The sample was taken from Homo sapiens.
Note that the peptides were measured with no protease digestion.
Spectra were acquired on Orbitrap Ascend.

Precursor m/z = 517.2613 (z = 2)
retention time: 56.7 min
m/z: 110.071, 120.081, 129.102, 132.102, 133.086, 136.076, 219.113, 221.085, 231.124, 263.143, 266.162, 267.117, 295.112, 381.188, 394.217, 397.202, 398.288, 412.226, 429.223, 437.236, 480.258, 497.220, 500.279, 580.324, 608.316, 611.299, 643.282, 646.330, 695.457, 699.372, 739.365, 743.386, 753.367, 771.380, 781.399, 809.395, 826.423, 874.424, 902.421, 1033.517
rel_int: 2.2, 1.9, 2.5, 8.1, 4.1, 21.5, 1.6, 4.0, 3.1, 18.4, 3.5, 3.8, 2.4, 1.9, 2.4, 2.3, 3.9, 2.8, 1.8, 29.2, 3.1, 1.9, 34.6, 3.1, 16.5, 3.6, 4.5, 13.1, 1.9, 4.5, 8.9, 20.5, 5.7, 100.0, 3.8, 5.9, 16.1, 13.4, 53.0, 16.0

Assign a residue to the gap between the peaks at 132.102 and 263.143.
Gap 131.041: methionine (M), residue mass 131.040.

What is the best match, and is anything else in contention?
KHDVGAYML
Chance of being right: 0.99

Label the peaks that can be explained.
- y1, 132.10
- y2, 263.14
- b2, 266.16
- b3, 381.19
- b4, 480.26
- b6, 608.32
- b7, 771.38
- b8, 902.42
- b7-H2O, 753.37
- a6, 580.32
- a7, 743.39
- a8, 874.42
- precursor, 1033.52
- internal YM-CO, 267.12
- internal YM, 295.11
- imm H, 110.07
- imm Y, 136.08

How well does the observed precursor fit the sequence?
theoretical_mz=517.2604; error=+1.7 ppm.

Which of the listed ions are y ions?
y1 and y2.

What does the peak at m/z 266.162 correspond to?
m/z 266.162 corresponds to b2, i.e. the first 2 residues (KH), charge 1+.